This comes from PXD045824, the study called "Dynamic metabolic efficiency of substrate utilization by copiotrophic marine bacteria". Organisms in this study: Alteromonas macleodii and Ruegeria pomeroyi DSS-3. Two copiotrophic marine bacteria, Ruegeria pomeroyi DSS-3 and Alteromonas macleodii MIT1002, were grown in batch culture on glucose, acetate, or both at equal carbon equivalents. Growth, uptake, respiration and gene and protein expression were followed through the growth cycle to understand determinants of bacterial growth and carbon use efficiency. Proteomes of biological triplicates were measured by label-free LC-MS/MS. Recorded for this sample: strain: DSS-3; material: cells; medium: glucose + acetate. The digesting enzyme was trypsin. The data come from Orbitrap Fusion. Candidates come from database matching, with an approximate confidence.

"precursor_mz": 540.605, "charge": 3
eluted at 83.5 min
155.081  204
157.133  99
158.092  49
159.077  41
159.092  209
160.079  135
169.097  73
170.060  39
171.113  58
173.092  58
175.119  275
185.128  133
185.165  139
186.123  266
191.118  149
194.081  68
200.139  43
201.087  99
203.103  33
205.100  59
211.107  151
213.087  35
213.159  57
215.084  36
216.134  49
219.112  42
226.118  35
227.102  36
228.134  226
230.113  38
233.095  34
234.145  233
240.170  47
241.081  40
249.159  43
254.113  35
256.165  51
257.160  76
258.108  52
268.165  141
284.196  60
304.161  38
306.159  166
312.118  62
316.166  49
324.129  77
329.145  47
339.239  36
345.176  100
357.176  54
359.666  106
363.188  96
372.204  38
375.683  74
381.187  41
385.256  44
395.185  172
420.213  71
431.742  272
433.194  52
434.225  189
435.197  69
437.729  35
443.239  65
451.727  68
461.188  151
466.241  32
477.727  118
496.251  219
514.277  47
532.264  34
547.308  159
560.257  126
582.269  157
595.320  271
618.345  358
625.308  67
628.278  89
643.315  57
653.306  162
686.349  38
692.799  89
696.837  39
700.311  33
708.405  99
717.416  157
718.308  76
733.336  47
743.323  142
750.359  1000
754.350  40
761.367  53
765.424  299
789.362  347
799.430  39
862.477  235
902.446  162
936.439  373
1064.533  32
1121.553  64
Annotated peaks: 175.119 [y1+], 304.161 [y2+], 435.197 [y3+], 582.269 [y4+], 653.306 [y5+], 750.359 [y6+], 375.683 [y6++], 936.439 [y7+], 1064.533 [y8+], 1121.553 [y9+], 696.837 [y12++], 228.134 [b2+], 357.176 [b3+], 158.092 [y1-NH3+], 733.336 [y6-NH3+], 211.107 [b2-NH3+], 200.139 [a2+], 257.160 [int(AGK)], 316.166 [int(PAF)], 329.145 [int(QEA)], 372.204 [int(GKW)], 443.239 [int(AGKW)], 159.092 [immonium W]
Candidate sequences: {"VQEAAGKWPAFMER": "high, 99%"}
Formula: C73H110N20O20S
Calculated monoisotopic mass: 1618.7926 Da
Backbone bonds with an ion: 11 of 13
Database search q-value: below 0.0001
Protein match: Pyridoxal phosphate homeostasis protein (SPO3429, Q5LMY3)
Protein positions: 67-80
Protein's organism: Ruegeria pomeroyi
Precursor neutral mass: 1618.793 Da
Further peaks fit a co-eluting peptide: DAHHVTGALVALAESK/3 at m/z 540.29, with 234.145 [y2+], 324.129 [b3+], 363.188 [y3+], 434.225 [y4+], 461.188 [b4+], 547.308 [y5+], 560.257 [b5+], 618.345 [y6+], 717.416 [y7+], 789.362 [b8+], 902.446 [b9+]